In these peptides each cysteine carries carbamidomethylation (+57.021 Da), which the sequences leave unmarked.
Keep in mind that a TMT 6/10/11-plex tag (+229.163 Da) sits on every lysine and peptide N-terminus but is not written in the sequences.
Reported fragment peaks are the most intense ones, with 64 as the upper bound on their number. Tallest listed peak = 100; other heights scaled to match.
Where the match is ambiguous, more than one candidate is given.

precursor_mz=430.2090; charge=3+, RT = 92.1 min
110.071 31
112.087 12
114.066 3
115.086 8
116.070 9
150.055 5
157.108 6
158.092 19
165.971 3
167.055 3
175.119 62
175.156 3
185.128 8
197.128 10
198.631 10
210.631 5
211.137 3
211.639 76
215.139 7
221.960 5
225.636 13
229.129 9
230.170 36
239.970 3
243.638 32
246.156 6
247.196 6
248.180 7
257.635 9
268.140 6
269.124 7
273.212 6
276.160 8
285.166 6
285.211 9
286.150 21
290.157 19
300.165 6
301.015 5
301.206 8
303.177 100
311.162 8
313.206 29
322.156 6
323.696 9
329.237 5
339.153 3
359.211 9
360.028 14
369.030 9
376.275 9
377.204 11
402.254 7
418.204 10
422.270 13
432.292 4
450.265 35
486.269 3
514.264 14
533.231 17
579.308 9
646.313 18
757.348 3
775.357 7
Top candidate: M(ox)HELDDQR
Assignment confidence: 99%
Elemental formula: C49[13C]4H86N15[15N]O19S
Calculated monoisotopic mass: 1287.6080 Da
Error: -2.2 ppm
Taxon: Chlamydomonas reinhardtii
Measured neutral mass: 1287.605 Da
Order not fixed by the main ion series: none
Assigned peaks: 303.18 = y2; 175.12 = y1; 230.17 = cleaved tag; 450.27 = b2-CH4SO; 110.07 = imm(H); 286.15 = y2-NH3; 158.09 = y1-NH3; 646.31 = y5; 533.23 = y4; 514.26 = b2; 112.09 = imm(R-NH3); 377.20 = b1; 418.20 = y3; 257.64 = b2²⁺; 579.31 = b3-CH4SO; 775.36 = y6; 285.17 = y2-H2O; 322.16 = b3²⁺; 157.11 = y1-H2O; 486.27 = a2; 757.35 = y6-H2O

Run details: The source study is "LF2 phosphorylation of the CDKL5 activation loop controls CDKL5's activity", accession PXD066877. The sample was prepared from Chlamydomonas reinhardtii. Proteins were subjected to digestion with trypsin. Fragment ions were generated by HCD.